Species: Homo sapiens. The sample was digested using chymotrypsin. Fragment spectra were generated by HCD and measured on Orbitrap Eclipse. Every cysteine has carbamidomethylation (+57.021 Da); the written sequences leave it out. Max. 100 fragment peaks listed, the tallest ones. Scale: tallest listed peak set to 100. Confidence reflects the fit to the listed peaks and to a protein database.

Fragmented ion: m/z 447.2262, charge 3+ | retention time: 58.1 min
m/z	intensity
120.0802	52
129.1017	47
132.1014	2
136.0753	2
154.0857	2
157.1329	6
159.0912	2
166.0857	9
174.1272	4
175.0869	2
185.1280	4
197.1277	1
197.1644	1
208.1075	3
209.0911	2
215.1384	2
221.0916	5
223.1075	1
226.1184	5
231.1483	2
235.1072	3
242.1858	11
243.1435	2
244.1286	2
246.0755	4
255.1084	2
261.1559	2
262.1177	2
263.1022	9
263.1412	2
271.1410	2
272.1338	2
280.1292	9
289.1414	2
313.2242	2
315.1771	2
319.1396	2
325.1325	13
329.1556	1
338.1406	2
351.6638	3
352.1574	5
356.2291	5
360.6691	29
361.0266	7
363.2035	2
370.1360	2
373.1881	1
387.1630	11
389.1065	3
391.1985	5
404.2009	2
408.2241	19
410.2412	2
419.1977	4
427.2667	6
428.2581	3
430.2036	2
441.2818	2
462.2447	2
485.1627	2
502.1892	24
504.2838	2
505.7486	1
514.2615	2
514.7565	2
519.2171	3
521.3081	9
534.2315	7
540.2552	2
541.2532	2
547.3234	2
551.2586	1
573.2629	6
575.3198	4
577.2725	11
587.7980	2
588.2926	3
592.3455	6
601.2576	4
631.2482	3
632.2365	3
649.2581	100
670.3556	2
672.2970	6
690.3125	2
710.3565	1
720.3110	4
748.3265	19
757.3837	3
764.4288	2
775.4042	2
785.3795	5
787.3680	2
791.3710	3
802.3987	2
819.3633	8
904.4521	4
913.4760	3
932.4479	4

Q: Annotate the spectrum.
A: 166.0857 y1 +F | 280.1292 y2 +N | 408.2241 y3 +K | 521.3081 y4 +L | 261.1559 y4++ | 592.3455 y5 +A | 263.1022 b2 +FD | 534.2315 b4 +RD | 649.2581 b5 +D | 325.1325 b5++ | 748.3265 b6 +V | 819.3633 b7 +A | 932.4479 b8 +L | 587.7980 b10++ +KN | 262.1177 y2-H2O | 391.1985 y3-NH3 | 504.2838 y4-NH3 | 575.3198 y5-NH3 | 588.2926 y10-NH3++ | 631.2482 b5-H2O | 632.2365 b5-NH3 | 235.1072 a2 | 791.3710 a7 | 904.4521 a8 | 157.1329 internal AL-CO | 185.1280 internal AL | 242.1858 internal LK | 243.1435 internal KN | 272.1338 internal DR | 313.2242 internal ALK | 356.2291 internal LKN | 387.1630 internal DRD | 427.2667 internal ALKN | 502.1892 internal DRDD | 120.0802 Imm-F

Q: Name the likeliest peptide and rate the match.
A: FDRDDVALKNF (confidence 99%)

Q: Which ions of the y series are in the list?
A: y1, y2, y3, y4 and y5.

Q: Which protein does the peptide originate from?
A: Ferritin heavy chain (FTH1, P02794), residues 42 to 52.

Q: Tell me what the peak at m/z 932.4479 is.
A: Identity of m/z 932.4479: b8 - the first 8 residues (FDRDDVAL), charge 1+.